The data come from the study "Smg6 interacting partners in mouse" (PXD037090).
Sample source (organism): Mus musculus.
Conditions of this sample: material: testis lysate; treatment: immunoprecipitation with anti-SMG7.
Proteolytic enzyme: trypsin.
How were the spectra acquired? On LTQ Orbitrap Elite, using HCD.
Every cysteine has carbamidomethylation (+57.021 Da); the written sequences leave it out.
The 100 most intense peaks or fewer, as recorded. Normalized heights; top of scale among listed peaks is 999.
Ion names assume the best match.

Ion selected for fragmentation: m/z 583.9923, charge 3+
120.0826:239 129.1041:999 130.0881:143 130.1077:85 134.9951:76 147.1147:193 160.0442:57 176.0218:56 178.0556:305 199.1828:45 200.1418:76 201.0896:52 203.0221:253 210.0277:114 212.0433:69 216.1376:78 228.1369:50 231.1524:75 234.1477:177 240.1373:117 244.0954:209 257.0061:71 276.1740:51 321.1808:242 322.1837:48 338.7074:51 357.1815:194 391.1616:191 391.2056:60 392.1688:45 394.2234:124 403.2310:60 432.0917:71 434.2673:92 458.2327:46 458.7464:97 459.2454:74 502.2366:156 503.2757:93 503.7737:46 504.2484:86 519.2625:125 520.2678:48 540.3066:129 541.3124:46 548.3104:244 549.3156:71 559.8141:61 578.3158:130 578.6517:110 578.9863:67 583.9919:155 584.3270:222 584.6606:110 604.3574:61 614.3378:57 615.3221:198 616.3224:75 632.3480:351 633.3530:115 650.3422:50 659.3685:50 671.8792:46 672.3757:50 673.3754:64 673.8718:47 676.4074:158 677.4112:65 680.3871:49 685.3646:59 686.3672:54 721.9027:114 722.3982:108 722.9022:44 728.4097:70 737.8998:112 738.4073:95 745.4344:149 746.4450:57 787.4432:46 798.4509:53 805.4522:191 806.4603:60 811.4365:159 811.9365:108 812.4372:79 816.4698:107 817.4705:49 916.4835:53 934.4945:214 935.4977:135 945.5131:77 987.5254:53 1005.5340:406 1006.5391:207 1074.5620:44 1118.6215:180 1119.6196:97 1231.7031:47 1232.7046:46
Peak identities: y1 +K at 147.1147, y2 +S at 234.1477, y3 +S at 321.1808, y4 +I at 434.2673, y5 +N at 548.3104, y6 +K at 676.4074, y6^2 at 338.7074, y7 +E at 805.4522, y7^2 at 403.2310, y8 +E at 934.4945, y9 +A at 1005.5340, y9^2 at 503.2757, y10 +L at 1118.6215, y10^2 at 559.8141, y11 +L at 1231.7031, y12^2 +Q at 680.3871, y13^2 +D at 737.8998, y14^2 +F at 811.4365, b2 +KF at 276.1740, b3 +D at 391.2056, b4 +Q at 519.2625, b5 +L at 632.3480, b6 +L at 745.4344, b7 +A at 816.4698, b8 +E at 945.5131, b9 +E at 1074.5620, y1-H2O at 129.1041, y1-NH3 at 130.0881, y2-H2O at 216.1376, y7-H2O at 787.4432, y7-H2O^2 at 394.2234, y8-H2O at 916.4835, y8-H2O^2 at 458.7464, y9-H2O at 987.5254, y12-NH3^2 at 671.8792, b4-NH3 at 502.2366, b5-H2O at 614.3378, b5-NH3 at 615.3221, b6-NH3 at 728.4097, b11-NH3^2 at 650.3422, a5 at 604.3574, precursor-NH3^3 at 578.3158, precursor^3 at 583.9919, NI-CO internal at 200.1418, AE internal at 201.0896, NI internal at 228.1369, DQ internal at 244.0954, DQL internal at 357.1815, AEEK internal at 458.2327, FDQL internal at 504.2484, imm. F at 120.0826, y1-H2O 13C at 130.1077, y3 13C at 322.1837, y8-H2O^2 13C at 459.2454, y9^2 13C at 503.7737, b4 13C at 520.2678, y5 13C at 549.3156, precursor-NH3^3 13C at 578.6517, precursor-NH3^3 13C2 at 578.9863, precursor^3 13C at 584.3270, precursor^3 13C2 at 584.6606, b5-NH3 13C at 616.3224, b5 13C at 633.3530, y12-NH3^2 13C at 672.3757, y6 13C at 677.4112, y13^2 13C at 738.4073, y7 13C at 806.4603, y14^2 13C at 811.9365, y14^2 13C2 at 812.4372, b7 13C at 817.4705, y8 13C at 935.4977, y9 13C at 1006.5391, y10 13C at 1119.6196, y11 13C at 1232.7046
Peptide call: KFDQLLAEEKNISSK 0.90
Modified residues: none | Formula: C77H128N20O26 | Monoisotopic mass: 1748.9309 Da | Error: +13.8 ppm | Backbone bonds with an ion: 14 of 14 | Protein: Myosin-11 (Myh11, O08638) | Position in protein: 1452-1466 | Order taken from the database: none